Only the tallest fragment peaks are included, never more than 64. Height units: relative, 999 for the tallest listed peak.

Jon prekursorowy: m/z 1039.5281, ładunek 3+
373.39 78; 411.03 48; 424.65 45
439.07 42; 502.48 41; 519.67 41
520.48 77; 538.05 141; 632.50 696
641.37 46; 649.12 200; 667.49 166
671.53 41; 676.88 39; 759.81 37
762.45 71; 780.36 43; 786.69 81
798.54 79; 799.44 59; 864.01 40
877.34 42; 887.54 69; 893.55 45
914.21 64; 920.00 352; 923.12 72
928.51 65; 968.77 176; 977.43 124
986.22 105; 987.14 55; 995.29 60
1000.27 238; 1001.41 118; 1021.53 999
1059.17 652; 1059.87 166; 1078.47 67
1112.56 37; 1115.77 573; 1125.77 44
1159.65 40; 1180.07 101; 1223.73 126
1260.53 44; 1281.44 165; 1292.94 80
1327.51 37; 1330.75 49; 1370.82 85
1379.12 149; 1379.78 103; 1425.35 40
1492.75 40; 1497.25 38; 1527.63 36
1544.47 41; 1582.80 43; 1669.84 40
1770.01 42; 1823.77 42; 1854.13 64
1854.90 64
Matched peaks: 798.54 [y8] | 632.50 [y12++] | 762.45 [y14++] | 1059.17 [y20++] | 1115.77 [y21++] | 1180.07 [y22++] | 1223.73 [y23++] | 1281.44 [y24++] | 1330.75 [y25++] | 1379.12 [y26++] | 920.00 [y26+++] | 968.77 [y27+++] | 671.53 [b6] | 1000.27 [b9] | 1854.13 [b17] | 780.36 [y8-H2O] | 1001.41 [b9 M+1]
Best match: [Delta:H(2)C(2)]-VSFPVDSELPPNVSVFIPPRDSFSGSGTR, outside chance, 35%; or something else, favoured, 65%
Precursor neutral mass: 3115.562 Da

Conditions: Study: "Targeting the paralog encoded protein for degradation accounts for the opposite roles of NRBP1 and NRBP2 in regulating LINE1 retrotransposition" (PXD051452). In terms of species, the sample is from Homo sapiens. Recorded for this sample: strain: MCF-7; material: cells; extract: immunoprecipitate, in-gel trypsin digest. The sample was digested using trypsin. Expect fragment mass errors of up to 0.5 m/z.